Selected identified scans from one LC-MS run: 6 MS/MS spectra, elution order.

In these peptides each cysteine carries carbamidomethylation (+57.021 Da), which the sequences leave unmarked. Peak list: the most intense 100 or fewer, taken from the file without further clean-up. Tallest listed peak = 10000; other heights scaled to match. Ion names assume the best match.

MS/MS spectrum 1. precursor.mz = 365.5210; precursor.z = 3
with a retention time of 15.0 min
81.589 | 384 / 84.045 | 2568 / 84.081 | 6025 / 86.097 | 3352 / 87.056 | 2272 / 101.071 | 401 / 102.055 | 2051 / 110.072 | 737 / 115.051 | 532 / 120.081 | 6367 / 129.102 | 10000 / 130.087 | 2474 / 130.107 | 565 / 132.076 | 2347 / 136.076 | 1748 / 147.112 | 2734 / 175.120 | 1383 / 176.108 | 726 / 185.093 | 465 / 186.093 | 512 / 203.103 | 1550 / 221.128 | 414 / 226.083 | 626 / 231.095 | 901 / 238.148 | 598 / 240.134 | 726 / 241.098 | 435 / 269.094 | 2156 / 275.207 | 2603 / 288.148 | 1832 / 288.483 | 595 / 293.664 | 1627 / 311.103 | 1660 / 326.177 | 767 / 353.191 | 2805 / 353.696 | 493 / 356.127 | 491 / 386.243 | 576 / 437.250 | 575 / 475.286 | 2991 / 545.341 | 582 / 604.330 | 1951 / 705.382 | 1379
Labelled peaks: y1+ +K 147.11; y2+ +K 275.21; y4+ +AE 475.29; y4++ 238.15; y5+ +E 604.33; y6+ +T 705.38; y6++ 353.19; y1-H2O+ 129.10; y1-NH3+ 130.09; y3-H2O+ 386.24; y5-H2O++ 293.66; b2-NH3+ 226.08; a1+ 87.06; imm. E-H2O 84.05; imm. K-NH3 84.08; imm. Q 101.07; imm. E 102.06; imm. F 120.08; y1-H2O+ M+1 130.11; y6++ M+1 353.70
Interpretation: NQFTEAEKK
Match probability: 99%
Modified residues: none
Chemical formula: C47H75N13O17
Order taken from the database: N1-F3, A6-E7

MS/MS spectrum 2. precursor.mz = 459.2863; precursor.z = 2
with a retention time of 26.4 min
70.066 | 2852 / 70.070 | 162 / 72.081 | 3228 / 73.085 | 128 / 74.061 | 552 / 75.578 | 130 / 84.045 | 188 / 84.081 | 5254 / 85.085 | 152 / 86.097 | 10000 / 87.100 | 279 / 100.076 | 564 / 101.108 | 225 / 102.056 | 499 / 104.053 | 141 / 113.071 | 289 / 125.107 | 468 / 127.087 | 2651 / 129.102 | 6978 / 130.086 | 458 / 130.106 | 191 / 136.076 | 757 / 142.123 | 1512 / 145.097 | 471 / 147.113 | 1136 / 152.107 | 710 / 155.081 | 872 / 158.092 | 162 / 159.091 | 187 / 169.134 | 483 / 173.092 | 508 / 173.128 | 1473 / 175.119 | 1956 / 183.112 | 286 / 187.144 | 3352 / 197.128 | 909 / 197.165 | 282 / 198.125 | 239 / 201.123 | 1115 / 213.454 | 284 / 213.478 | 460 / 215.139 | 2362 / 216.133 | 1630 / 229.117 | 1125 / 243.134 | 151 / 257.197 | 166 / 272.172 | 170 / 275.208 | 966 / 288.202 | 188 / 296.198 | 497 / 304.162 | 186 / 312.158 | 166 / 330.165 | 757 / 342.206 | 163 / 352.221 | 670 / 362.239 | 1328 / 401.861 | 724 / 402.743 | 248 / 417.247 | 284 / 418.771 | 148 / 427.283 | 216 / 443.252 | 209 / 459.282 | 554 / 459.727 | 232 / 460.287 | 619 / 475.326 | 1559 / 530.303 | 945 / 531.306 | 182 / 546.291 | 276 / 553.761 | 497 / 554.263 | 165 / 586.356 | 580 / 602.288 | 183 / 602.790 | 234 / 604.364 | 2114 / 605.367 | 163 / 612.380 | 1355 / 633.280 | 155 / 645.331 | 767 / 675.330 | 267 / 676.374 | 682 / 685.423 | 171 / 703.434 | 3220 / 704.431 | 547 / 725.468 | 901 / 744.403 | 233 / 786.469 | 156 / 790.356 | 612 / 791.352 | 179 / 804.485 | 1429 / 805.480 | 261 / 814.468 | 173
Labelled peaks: y1+ +K 147.11; y2+ +K 275.21; y3+ +S 362.24; y4+ +L 475.33; y5+ +E 604.36; y6+ +V 703.43; y6++ 352.22; y7+ +T 804.49; y7++ 402.74; b2+ +LT 215.14; b4+ +VE 443.25; y1-H2O+ 129.10; y1-NH3+ 130.09; y2-H2O+ 257.20; y5-H2O+ 586.36; y6-H2O+ 685.42; y7-H2O+ 786.47; b2-H2O+ 197.13; b3-H2O+ 296.20; a2+ 187.14; int. TV-CO 173.13; int. TV-H2O 183.11; int. SK-H2O 198.13; int. TV 201.12; int. SK 216.13; int. VE 229.12; int. EL 243.13; int. TVE-H2O 312.16; int. TVE 330.17; imm. V 72.08; imm. T 74.06; imm. E-H2O 84.05; imm. K-NH3 84.08; imm. L/I 86.10; imm. K 101.11; imm. E 102.06; imm. V M+1 73.09; imm. K-NH3 M+1 85.09; imm. L/I M+1 87.10; y1-H2O+ M+1 130.11; y5+ M+1 605.37; y6+ M+1 704.43
Interpretation: LTVELSKK
Match probability: 99%
Modified residues: none
Chemical formula: C41H76N10O13
Order taken from the database: none

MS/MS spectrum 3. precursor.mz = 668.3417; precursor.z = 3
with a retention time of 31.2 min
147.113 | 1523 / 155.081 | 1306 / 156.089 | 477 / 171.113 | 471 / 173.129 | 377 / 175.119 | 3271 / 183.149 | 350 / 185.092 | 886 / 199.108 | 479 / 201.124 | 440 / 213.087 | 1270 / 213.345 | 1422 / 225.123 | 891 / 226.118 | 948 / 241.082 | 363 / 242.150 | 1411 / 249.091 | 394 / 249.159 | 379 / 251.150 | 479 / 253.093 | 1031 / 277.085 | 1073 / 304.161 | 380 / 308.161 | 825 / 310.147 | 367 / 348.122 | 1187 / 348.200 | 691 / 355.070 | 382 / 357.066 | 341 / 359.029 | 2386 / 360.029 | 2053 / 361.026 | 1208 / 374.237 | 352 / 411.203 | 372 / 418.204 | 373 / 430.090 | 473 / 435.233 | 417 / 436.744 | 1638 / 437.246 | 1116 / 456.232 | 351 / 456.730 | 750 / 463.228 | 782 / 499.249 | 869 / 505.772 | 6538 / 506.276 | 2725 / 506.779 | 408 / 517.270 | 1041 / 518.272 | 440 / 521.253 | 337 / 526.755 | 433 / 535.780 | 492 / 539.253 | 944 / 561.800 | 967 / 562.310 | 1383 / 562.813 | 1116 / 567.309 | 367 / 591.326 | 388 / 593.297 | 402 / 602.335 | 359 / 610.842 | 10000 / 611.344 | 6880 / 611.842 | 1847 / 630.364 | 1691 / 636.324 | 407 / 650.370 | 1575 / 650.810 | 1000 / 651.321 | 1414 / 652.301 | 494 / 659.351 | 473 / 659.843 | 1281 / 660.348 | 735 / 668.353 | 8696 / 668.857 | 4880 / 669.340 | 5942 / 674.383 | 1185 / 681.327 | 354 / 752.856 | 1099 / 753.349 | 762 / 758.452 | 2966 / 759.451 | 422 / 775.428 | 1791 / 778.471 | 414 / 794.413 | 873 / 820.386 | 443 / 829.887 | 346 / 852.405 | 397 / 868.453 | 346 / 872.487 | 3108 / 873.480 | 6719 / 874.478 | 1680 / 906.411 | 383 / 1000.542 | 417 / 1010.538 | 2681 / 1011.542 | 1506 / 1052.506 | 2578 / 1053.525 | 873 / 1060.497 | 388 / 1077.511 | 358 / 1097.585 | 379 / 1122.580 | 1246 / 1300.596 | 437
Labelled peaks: y1+ +K 147.11; y3+ +QV 374.24; y6+ +SNV 674.38; y7+ +T 775.43; y8+ +P 872.49; y8++ 436.74; y10+ +GA 1000.54; y11+ +P 1097.59; b2+ +M(ox)E 277.09; b3+ +A 348.12; b8+ 906.41; b10+ +PG 1060.50; b2-CH4SO+ 213.09; a2+ 249.09; y8++ M+1 437.25
Interpretation: M(ox)EAVKTETPGAPTSNVQVK
Match probability: 90%
Modified residues: oxidation on M1
Chemical formula: C84H143N23O31S
Order taken from the database: M1-E2, V4-T8, S14-V16, Q17-V18

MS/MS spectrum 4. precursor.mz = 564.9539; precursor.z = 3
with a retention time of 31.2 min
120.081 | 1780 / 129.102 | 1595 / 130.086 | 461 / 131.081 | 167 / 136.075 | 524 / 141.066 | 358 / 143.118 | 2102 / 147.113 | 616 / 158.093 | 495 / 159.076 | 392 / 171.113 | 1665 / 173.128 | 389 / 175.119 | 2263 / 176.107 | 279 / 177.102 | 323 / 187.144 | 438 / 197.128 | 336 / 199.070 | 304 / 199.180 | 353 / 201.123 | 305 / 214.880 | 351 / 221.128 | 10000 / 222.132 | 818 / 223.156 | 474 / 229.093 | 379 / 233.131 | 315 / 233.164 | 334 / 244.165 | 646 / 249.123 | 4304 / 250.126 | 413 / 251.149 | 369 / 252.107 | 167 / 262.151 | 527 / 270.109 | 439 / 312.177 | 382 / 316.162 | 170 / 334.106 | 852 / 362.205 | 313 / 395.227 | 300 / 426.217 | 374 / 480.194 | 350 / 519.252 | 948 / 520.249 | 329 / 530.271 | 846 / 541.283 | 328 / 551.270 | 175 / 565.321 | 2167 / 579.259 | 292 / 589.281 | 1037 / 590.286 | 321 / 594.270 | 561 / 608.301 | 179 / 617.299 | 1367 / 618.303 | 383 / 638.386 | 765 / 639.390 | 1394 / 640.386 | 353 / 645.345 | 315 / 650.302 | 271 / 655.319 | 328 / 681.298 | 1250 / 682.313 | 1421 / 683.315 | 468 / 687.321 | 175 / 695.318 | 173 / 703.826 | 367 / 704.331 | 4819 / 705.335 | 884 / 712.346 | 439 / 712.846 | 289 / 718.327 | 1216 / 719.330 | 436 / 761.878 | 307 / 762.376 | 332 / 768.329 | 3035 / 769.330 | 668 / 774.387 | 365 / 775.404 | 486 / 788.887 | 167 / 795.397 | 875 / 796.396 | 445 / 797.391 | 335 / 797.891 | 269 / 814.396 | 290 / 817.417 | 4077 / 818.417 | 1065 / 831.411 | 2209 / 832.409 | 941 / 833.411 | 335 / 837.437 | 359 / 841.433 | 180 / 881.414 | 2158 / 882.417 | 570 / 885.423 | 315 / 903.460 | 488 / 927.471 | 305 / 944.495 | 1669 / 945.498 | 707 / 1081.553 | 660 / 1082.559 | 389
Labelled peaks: y1+ +R 175.12; y2+ +H 312.18; y3+ +N 426.22; y4+ +Y 589.28; y5+ +E 718.33; y6+ +L 831.41; y7+ +L 944.50; y8+ +H 1081.55; y8++ 541.28; y10++ +NN 655.32; y11++ +N 712.35; y12++ +V 761.88; b2+ +VA 171.11; y1-NH3+ 158.09; y7-NH3+ 927.47; y11-NH3++ 703.83; y13-NH3++ 788.89; a2+ 143.12; int. NNNH 480.19; imm. Y 136.08; y4+ M+1 590.29; y11++ M+1 712.85; y5+ M+1 719.33; y12++ M+1 762.38; y6+ M+1 832.41; y6+ M+2 833.41; y7+ M+1 945.50; y8+ M+1 1082.56
Interpretation: VAVNNNHLLEYNHR
Match probability: 90%
Modified residues: none
Chemical formula: C73H113N25O22
Order taken from the database: V1-A2

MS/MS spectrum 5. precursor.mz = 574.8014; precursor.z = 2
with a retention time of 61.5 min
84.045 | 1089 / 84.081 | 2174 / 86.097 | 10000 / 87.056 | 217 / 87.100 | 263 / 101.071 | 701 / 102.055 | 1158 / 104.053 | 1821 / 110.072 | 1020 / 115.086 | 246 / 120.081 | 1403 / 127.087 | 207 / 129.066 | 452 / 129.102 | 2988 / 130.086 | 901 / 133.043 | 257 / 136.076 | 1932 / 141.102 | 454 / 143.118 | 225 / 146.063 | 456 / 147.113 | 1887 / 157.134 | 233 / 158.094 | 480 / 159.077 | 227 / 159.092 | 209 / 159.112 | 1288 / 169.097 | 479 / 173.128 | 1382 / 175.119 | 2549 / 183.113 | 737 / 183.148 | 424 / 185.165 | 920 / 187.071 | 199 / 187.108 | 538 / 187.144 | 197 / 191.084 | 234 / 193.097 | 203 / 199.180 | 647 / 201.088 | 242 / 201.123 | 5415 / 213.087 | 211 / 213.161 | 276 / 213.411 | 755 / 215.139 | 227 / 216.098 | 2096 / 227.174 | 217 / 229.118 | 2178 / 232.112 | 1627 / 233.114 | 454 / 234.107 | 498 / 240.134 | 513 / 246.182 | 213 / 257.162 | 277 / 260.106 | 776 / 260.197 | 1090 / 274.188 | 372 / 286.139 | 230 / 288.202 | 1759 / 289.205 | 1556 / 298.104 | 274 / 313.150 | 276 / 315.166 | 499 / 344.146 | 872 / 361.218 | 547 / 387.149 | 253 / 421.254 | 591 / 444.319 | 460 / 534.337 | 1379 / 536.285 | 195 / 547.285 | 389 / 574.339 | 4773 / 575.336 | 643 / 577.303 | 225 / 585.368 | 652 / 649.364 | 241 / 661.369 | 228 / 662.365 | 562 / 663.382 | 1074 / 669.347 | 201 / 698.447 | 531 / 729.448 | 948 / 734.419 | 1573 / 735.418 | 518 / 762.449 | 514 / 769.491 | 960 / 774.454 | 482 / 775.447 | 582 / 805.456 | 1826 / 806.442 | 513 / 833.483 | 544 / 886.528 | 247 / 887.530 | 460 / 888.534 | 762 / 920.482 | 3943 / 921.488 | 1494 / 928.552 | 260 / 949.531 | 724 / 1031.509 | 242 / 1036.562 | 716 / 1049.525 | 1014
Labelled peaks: y1+ +R 175.12; y2+ +V 274.19; y3+ +F 421.25; y4+ +L 534.34; y5+ +E 663.38; y6+ +A 734.42; y7+ +A 805.46; y8+ +D 920.48; y9+ +E 1049.53; b2+ +VE 229.12; b3+ +D 344.15; y1-NH3+ 158.09; y2-NH3+ 257.16; y9-H2O+ 1031.51; a2+ 201.12; int. DA-CO 159.08; int. DA 187.07; int. AE 201.09; int. EDAA 387.15; imm. E-H2O 84.05; imm. L/I 86.10; imm. E 102.06; imm. F 120.08; imm. L/I M+1 87.10; y6+ M+1 735.42; y8+ M+1 921.49
Interpretation: VEDAAELFVR
Match probability: 99%
Modified residues: none
Chemical formula: C51H81N13O17
Order taken from the database: none

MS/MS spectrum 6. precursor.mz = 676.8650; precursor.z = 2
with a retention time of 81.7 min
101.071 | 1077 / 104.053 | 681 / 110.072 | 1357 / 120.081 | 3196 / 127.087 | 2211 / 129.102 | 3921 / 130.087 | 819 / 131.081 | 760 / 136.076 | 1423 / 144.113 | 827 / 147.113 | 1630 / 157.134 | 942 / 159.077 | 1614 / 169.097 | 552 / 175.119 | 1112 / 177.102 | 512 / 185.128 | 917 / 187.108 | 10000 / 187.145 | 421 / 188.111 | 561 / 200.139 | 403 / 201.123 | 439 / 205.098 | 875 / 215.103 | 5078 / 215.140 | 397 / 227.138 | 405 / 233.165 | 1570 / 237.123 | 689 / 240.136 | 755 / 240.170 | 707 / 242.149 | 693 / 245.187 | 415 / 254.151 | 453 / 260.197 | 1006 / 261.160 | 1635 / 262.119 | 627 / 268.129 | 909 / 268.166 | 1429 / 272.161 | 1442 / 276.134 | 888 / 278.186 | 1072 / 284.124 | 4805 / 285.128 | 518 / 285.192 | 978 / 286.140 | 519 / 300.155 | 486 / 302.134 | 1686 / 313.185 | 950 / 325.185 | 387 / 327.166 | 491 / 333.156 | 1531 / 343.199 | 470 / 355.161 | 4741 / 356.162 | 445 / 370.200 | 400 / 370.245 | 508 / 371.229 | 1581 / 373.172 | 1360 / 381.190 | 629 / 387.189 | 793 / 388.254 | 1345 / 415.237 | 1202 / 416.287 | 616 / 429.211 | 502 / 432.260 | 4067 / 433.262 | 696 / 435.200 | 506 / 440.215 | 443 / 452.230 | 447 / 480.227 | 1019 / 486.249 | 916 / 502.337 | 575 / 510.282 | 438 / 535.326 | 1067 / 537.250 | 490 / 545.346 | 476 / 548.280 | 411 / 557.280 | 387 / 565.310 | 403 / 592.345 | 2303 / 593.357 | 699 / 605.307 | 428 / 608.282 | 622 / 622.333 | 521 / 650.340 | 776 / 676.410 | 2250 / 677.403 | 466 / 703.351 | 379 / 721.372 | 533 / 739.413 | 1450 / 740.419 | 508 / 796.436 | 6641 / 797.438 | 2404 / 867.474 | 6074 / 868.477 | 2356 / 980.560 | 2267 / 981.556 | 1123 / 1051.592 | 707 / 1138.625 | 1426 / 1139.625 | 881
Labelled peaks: y1+ +K 147.11; y2+ +L 260.20; y3+ +Q 388.25; y4+ +F 535.33; y5+ +G 592.35; y6+ +F 739.41; y7+ +G 796.44; y8+ +A 867.47; y9+ +L 980.56; y10+ +A 1051.59; y11+ +S 1138.63; b2+ +DV 215.10; b3+ +S 302.13; b4+ +A 373.17; y1-H2O+ 129.10; y1-NH3+ 130.09; y3-H2O+ 370.25; y3-NH3+ 371.23; b3-H2O+ 284.12; b4-H2O+ 355.16; a2+ 187.11; int. SA-CO 131.08; int. AL-CO 157.13; int. SA 159.08; int. GF-CO 177.10; int. AL 185.13; int. GF 205.10; int. QL 242.15; int. SAL-H2O 254.15; int. GFG 262.12; int. SAL 272.16; int. FQ 276.13; int. ALAG 313.19; int. GFQ 333.16; int. SALA 343.20; int. FGFQ 480.23; imm. Q 101.07; imm. F 120.08; a2+ M+1 188.11; b3-H2O+ M+1 285.13; b4-H2O+ M+1 356.16; y6+ M+1 740.42; y7+ M+1 797.44; y8+ M+1 868.48; y9+ M+1 981.56; y11+ M+1 1139.63
Interpretation: DVSALAGFGFQLK
Match probability: 99%
Modified residues: none
Chemical formula: C63H97N15O18
Order taken from the database: D1-V2

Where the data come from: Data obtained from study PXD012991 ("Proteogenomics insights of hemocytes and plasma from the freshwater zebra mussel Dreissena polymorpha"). organism=Dreissena polymorpha. The peptides result from digestion with trypsin. The peptides were measured on Q Exactive.